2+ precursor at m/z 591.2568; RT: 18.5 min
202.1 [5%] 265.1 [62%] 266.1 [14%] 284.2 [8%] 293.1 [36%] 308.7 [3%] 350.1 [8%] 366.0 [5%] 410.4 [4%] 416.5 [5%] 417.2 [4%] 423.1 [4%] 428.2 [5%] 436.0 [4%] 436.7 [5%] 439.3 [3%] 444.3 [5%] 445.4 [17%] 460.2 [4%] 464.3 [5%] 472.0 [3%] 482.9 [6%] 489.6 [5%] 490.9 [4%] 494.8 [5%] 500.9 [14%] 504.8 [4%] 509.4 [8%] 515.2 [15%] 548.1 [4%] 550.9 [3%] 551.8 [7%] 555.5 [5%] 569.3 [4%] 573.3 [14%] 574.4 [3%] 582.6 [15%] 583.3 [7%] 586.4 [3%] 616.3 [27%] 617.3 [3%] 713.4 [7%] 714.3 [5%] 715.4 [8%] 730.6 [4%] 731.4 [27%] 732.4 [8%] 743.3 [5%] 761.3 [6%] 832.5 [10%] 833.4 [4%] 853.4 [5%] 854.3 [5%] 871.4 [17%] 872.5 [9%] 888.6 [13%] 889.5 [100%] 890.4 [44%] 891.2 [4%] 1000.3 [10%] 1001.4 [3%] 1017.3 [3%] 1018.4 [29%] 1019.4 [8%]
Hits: {"YEGTN(deam)TSGSHK": "firm, 98%"}
PTMs: deamidation on N5
Molecular formula: C48H72N14O21
Precursor mass error: -0.5 ppm
Explained intensity: 68%
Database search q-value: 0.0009
Precursor neutral mass: 1180.499 Da
Annotation:
| m/z | ion |
|---|---|
| 265.1 | a(2) |
| 284.2 | y(2) |
| 293.1 | b(2) |
| 308.7 | y(6) 2+ |
| 350.1 | b(3) |
| 428.2 | y(4) |
| 445.4 | y(9) 2+ |
| 500.9 | y(10)-H2O 2+ |
| 515.2 | y(5) |
| 548.1 | b(5)-H2O |
| 582.6 | precursor-H2O 2+ |
| 616.3 | y(6) |
| 617.3 | y(6) isotope |
| 731.4 | y(7) |
| 732.4 | y(7) isotope |
| 832.5 | y(8) |
| 833.4 | y(8) isotope |
| 871.4 | y(9)-H2O |
| 872.5 | y(9)-H2O isotope |
| 889.5 | y(9) |
| 890.4 | y(9) isotope |
| 1000.3 | y(10)-H2O |
| 1017.3 | b(10)-H2O |
| 1018.4 | y(10) or b(10)-NH3 |

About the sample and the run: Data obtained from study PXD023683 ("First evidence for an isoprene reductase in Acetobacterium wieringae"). Experimental condition: organism: enrichment culture (Acetobacterium wieringae and Comamonas sp.); material: cells; medium: H2/bicarbonate minimal medium; treatment: isoprene; time: 10 days. Proteins were subjected to digestion with trypsin. How were the spectra acquired? On Orbitrap Fusion Lumos, using HCD. The fragment scans are low resolution (about ±0.5 m/z).